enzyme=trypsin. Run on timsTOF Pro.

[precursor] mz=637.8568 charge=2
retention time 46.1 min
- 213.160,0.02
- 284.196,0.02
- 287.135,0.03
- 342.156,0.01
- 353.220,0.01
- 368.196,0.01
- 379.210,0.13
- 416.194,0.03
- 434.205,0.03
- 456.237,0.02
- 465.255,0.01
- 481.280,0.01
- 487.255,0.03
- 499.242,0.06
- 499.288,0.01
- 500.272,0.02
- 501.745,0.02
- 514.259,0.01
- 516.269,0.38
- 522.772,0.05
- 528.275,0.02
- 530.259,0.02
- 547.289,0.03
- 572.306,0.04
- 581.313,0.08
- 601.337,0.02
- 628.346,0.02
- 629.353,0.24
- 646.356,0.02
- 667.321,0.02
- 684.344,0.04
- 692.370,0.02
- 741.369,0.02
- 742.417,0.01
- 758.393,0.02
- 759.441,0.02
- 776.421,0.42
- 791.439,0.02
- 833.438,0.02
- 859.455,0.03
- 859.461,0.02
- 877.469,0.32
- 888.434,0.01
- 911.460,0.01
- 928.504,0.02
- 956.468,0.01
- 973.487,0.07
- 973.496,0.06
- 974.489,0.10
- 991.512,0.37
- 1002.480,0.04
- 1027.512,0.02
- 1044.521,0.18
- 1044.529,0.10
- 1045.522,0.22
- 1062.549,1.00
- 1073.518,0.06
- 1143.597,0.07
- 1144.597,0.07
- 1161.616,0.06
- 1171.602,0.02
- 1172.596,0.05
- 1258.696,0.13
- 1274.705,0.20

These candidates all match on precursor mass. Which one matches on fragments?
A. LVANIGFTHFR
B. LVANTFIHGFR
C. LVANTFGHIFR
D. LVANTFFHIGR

B, that is, LVANTFIHGFR.

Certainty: confident, 99%
Annotated peaks:
| m/z | ion |
|---|---|
| 213.16 | b2 |
| 284.20 | b3 |
| 287.14 | internal-ANT |
| 342.16 | internal-HGF |
| 379.21 | y3 |
| 434.21 | internal-ANTF |
| 481.28 | b5-H2O |
| 487.26 | y8-H2O++ |
| 499.24 | y4-NH3 |
| 499.29 | b5 |
| 516.27 | y4 |
| 522.77 | y9-H2O++ |
| 572.31 | y10-H2O++ |
| 581.31 | y10++ |
| 628.35 | b6-H2O |
| 629.35 | y5 |
| 646.36 | b6 |
| 742.42 | b7-NH3 |
| 759.44 | b7 |
| 776.42 | y6 |
| 859.46 | y7-H2O |
| 877.47 | y7 |
| 973.50 | y8-H2O |
| 974.49 | y8-NH3 |
| 991.51 | y8 |
| 1044.53 | y9-H2O |
| 1045.52 | y9-NH3 |
| 1062.55 | y9 |
| 1143.60 | y10-H2O |
| 1144.60 | y10-NH3 |
| 1161.62 | y10 |
| 1274.71 | precursor |